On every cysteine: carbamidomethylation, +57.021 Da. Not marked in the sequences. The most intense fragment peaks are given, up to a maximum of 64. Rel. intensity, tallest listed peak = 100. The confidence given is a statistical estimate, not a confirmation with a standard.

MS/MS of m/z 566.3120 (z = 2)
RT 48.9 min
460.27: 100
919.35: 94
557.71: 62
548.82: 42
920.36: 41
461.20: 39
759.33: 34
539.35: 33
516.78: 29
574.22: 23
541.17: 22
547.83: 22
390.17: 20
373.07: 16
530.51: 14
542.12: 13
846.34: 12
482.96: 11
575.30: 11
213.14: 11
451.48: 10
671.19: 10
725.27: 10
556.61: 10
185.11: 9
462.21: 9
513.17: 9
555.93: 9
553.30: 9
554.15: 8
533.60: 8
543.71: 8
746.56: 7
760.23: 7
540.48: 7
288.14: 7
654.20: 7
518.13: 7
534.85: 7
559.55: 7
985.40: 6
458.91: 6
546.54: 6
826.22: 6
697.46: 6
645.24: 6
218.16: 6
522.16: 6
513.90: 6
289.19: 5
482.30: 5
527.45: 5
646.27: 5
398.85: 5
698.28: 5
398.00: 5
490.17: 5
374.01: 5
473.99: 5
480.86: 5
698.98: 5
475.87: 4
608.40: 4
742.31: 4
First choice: VLCNAIATAAK
Est. probability: 50%
Could also be: VLCNALATAAK 50%
The sequence fits with Ile and with Leu.
Peak annotations for the first candidate:
460.27: 100 y9^2+
919.35: 94 y9
557.71: 62 none
548.82: 42 none
920.36: 41 y9 13C
461.20: 39 y5
759.33: 34 y8
539.35: 33 none
516.78: 29 y10^2+
574.22: 23 y6
541.17: 22 b5-NH3
547.83: 22 none
390.17: 20 y4
373.07: 16 b3
530.51: 14 none
542.12: 13 none
846.34: 12 none
482.96: 11 none
575.30: 11 y6 13C
213.14: 11 b2
451.48: 10 none
671.19: 10 b6
725.27: 10 b7-NH3
556.61: 10 none
185.11: 9 a2
462.21: 9 y5 13C
513.17: 9 none
555.93: 9 none
553.30: 9 none
554.15: 8 none
533.60: 8 none
543.71: 8 none
746.56: 7 none
760.23: 7 y8 13C
540.48: 7 none
288.14: 7 none
654.20: 7 b6-NH3
518.13: 7 none
534.85: 7 none
559.55: 7 none
985.40: 6 b10
458.91: 6 none
546.54: 6 none
826.22: 6 b8-NH3
697.46: 6 none
645.24: 6 y7
218.16: 6 y2
522.16: 6 none
513.90: 6 none
289.19: 5 none
482.30: 5 none
527.45: 5 none
646.27: 5 none
398.85: 5 none
698.28: 5 none
398.00: 5 none
490.17: 5 none
374.01: 5 b3 13C
473.99: 5 none
480.86: 5 none
698.98: 5 none
475.87: 4 none
608.40: 4 none
742.31: 4 none

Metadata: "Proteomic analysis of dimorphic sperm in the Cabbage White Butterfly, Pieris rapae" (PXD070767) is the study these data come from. This one is from Pieris rapae rapae. Sample conditions: health: wild-caught adult male. The protease used was trypsin. The instrument was Orbitrap Fusion Lumos, and the fragmentation method was CID. Low-resolution MS/MS; allow 0.5 m/z on fragment masses.